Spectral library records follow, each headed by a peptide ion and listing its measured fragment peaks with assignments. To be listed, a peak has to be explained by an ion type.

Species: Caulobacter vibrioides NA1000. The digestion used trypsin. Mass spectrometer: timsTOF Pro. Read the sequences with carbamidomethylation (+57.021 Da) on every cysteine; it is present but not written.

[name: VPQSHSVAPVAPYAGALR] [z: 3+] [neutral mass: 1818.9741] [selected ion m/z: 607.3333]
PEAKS
318.654 2 <b_6(2+)>
403.710 3 <b_8(2+)>
409.730 2 <y_8(2+)>
416.260 7 <y_4>
443.240 2 <b_9-18(2+)>
452.246 2 <b_9(2+)>
487.299 10 <y_5>
501.775 4 <b_10(2+)>
585.815 2 <b_12(2+)>
650.362 25 <y_6>
735.373 10 <b_7>
747.417 100 <y_7>
806.415 33 <b_8>
818.459 11 <y_8>
917.524 3 <y_9>
1002.533 5 <b_10>
1014.580 9 <y_10>
1073.578 19 <b_11>
//
P(correct): 0.99

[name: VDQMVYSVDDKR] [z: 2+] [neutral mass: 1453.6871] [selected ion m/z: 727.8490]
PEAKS
303.216 5 <y_2>
343.160 10 <b_3>
359.173 2 <QMV internal>
456.187 1 <b_4-18>
457.175 2 <b_4-17>
474.201 13 <b_4>
545.275 12 <a_5>
556.769 2 <y_9(2+)>
573.275 7 <b_5>
611.797 5 <y_10-18(2+)>
612.285 4 <y_10-17(2+)>
678.311 3 <y_11(2+)>
718.854 2 <precursor-18(2+)>
719.345 5 <precursor-17(2+)>
719.367 19 <y_6>
882.431 41 <y_7>
981.503 13 <y_8>
1112.543 3 <y_9>
1223.590 5 <y_10-17>
1240.589 13 <y_10>
1454.694 100 <precursor>
//
P(correct): 0.99

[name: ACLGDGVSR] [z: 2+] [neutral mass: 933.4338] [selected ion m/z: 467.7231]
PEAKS
232.075 8 <b_2>
245.123 2 <y_2-17>
287.138 2 <y_6-17(2+)>
343.157 1 <LGDG internal>
345.161 3 <b_3>
418.238 23 <y_4>
423.701 2 <y_8-17(2+)>
432.207 5 <y_8(2+)>
533.266 15 <y_5>
572.268 3 <y_6-18>
590.286 77 <y_6>
685.351 12 <y_7-18>
703.372 100 <y_7>
//
P(correct): 0.99